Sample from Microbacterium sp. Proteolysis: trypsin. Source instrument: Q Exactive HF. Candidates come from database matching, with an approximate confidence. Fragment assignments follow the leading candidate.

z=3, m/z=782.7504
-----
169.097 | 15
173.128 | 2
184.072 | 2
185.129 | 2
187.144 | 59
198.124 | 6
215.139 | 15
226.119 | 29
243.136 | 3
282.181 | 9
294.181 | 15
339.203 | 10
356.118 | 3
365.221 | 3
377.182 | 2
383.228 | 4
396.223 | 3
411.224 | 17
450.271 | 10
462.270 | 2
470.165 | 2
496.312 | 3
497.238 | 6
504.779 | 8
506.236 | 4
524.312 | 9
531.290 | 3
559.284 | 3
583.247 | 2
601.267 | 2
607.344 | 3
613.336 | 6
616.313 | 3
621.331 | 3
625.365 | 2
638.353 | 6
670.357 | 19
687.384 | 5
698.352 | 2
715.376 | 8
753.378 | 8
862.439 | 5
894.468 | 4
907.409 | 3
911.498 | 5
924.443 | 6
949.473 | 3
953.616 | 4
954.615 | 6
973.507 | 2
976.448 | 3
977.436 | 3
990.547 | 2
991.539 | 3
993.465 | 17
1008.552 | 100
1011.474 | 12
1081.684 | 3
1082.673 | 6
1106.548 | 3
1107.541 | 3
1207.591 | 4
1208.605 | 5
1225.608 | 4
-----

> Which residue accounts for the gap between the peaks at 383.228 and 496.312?
A gap of 113.084 fits leucine or isoleucine (L/I), residue mass 113.084.

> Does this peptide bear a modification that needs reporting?
None.

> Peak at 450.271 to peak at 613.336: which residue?
A difference of 163.065 is observed; it matches tyrosine (Y), residue mass 163.063.

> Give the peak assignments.
169.097 is int(PA); 185.129 is int(AL); 187.144 is a2; 198.124 is int(PQ-CO); 215.139 is b2; 226.119 is int(PQ); 243.136 is int(LE); 282.181 is int(IPA); 294.181 is y2; 339.203 is int(IPQ); 365.221 is b4-H2O; 377.182 is int(GYGV); 383.228 is b4; 396.223 is int(PQLG); 411.224 is int(PALE); 450.271 is y4; 496.312 is b5; 504.779 is y9^2; 559.284 is int(PQLGY); 607.344 is b6-H2O; 613.336 is y5; 616.313 is int(PQLGYG); 638.353 is int(PALELN); 670.357 is y6; 894.468 is y8-NH3; 911.498 is y8; 973.507 is y18-H2O^2; 1008.552 is y9; 1207.591 is b12-H2O; 1225.608 is b12

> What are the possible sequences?
TIPALELNDGNSIPQLGYGVFK
Chance of being right: 99%
Competing matches: none found

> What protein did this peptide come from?
Aldo/keto reductase (PWF71_11990, A0AAJ5V9W3, Microbacterium maritypicum), residues 2 to 23 (other genes whose proteins hold it: 3).

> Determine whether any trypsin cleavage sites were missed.
Missed cleavages: none.